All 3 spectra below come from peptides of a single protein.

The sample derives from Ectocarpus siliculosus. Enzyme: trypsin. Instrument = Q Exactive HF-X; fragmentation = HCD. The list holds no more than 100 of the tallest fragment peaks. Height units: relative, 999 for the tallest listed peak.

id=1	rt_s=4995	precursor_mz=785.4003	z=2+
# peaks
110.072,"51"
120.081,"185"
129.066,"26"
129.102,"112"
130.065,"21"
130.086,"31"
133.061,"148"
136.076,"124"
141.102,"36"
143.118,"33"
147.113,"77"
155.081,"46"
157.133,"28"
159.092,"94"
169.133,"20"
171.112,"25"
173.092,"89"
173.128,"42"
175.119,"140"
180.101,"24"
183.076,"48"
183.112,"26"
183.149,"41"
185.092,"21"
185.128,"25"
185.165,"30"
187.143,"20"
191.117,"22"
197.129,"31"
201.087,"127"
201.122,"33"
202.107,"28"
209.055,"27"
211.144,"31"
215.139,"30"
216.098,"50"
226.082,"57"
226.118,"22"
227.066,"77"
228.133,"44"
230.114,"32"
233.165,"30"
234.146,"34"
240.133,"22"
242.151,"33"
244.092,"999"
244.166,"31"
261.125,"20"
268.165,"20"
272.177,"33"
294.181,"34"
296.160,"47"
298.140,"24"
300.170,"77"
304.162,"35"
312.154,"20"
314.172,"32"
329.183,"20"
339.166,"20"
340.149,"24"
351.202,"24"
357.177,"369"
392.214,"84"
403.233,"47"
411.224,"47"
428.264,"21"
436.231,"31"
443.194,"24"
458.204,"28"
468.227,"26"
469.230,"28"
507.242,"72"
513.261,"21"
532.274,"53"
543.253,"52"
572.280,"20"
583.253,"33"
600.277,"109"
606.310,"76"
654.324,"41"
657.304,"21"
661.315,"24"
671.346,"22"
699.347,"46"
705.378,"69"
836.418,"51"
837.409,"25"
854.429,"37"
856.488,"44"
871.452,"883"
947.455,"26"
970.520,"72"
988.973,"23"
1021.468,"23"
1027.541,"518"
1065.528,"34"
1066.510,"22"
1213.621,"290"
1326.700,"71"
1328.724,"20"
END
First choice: DQLWGVPLEEVER - almost certain, 99%
Annotation:
ion	m/z
imm W	159.092
int VP-CO	169.133
y1	175.119
int PL-CO	183.149
int VP	197.129
int PL	211.144
a2	216.098
b2-H2O	226.082
b2-NH3	227.066
int QL	242.151
b2	244.092
int LW-CO	272.177
int LW	300.170
y2	304.162
a3	329.183
b3-H2O	339.166
b3-NH3	340.149
b3	357.177
y3	403.233
y7²⁺	436.231
int PLEE	469.230
y4	532.274
b4	543.253
a5	572.280
b5-NH3	583.253
b5	600.277
y5	661.315
b6	699.347
y7-NH3	854.429
y7	871.452
y8	970.520
y9	1027.541
y10	1213.621
y11	1326.700
Probable co-eluting peptide: EALM[+15.9949]TTVHAM[+15.9949]TATQMVVDGTSK (3+), giving y1 147.113, b2 201.087, y2 234.146, b3 314.172, y4 392.214, y5 507.242, y6 606.310, y7 705.378, y8 836.418, y10 1065.528

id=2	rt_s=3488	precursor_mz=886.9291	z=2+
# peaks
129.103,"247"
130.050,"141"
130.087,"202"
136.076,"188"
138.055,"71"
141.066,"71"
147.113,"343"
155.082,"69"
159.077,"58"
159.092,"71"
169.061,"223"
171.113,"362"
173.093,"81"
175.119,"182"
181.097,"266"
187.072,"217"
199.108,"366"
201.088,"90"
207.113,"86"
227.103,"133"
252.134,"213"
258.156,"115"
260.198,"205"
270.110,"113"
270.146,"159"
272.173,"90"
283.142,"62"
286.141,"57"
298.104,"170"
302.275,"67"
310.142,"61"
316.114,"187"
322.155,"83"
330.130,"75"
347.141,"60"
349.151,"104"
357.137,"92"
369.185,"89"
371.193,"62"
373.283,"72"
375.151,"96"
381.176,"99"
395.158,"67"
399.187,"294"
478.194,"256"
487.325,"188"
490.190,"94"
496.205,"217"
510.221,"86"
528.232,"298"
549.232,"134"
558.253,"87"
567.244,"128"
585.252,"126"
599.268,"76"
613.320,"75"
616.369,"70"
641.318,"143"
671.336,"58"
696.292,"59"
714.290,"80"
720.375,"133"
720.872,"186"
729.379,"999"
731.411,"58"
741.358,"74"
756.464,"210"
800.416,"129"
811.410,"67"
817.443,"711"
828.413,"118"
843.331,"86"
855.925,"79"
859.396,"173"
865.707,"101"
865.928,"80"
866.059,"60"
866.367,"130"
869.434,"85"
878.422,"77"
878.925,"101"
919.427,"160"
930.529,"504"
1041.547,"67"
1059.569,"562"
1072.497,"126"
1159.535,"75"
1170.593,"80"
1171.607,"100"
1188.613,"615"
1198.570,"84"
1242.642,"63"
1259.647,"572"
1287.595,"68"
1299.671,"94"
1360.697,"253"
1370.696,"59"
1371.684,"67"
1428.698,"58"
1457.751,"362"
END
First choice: EGEPTAEELSNENLIK - almost certain, 99%
Annotation:
ion	m/z
y1-H2O	129.103
y1-NH3	130.087
y1	147.113
int TA-H2O	155.082
a2	159.077
b2-H2O	169.061
int PT-CO	171.113
int TA	173.093
int PT-H2O	181.097
b2	187.072
int PT	199.108
int AE	201.088
int EP	227.103
int PTA-H2O	252.134
y2	260.198
int PTA	270.146
b3-H2O	298.104
b3	316.114
int AEE	330.130
y3	373.283
b4-H2O	395.158
int EPTA	399.187
y4	487.325
b5-H2O	496.205
int PTAEE	528.232
b6-H2O	567.244
b6	585.252
y5	616.369
int PTAEEL	641.318
b7	714.290
y13-H2O²⁺	720.375
y13-NH3²⁺	720.872
y13²⁺	729.379
y7-NH3	800.416
y7	817.443
b8	843.331
precursor-NH3²⁺	878.422
precursor-NH3²⁺+i	878.925
y8	930.529
y9	1059.569
y10-H2O	1170.593
y10	1188.613
y11	1259.647
y12	1360.697
y13	1457.751

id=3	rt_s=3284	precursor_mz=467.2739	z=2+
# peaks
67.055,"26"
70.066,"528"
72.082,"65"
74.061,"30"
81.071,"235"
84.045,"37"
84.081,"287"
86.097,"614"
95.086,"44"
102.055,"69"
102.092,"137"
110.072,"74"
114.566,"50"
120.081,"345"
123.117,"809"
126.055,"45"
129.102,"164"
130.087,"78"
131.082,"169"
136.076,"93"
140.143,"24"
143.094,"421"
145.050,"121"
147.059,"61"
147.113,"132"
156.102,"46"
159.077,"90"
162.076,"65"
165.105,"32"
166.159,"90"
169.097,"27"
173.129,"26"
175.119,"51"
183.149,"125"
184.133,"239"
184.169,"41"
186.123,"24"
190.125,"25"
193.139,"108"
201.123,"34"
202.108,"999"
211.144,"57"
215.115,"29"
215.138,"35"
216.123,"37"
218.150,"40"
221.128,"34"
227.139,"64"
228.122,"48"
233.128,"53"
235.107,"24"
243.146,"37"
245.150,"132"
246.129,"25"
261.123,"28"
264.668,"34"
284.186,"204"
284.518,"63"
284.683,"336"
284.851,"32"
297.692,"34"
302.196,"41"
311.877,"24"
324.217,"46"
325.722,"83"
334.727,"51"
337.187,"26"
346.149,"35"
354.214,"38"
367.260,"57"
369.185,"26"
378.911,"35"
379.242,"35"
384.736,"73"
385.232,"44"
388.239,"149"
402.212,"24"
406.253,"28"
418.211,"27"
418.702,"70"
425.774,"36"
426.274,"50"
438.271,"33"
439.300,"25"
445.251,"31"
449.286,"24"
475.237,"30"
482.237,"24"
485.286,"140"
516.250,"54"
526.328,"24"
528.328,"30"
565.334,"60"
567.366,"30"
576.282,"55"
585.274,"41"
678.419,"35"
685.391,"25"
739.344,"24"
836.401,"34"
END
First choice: SAPLSFIAK - almost certain, 98%
Annotation:
ion	m/z
imm P	70.066
imm K-NH3	84.081
imm L/I	86.097
imm F	120.081
y1-H2O	129.102
y1-NH3	130.087
a2	131.082
y1	147.113
b2	159.077
y2-NH3	201.123
y2	218.150
y7²⁺	388.239
y5	565.334
y6	678.419

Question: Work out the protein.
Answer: Mitochondrial TOM complex subunit, Tom20 homolog (Tom20, D7G842).

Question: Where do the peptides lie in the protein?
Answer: SAPLSFIAK (71-79), EGEPTAEELSNENLIK (93-108), DQLWGVPLEEVER (227-239).

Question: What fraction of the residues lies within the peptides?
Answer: 38 of 260 residues (15%).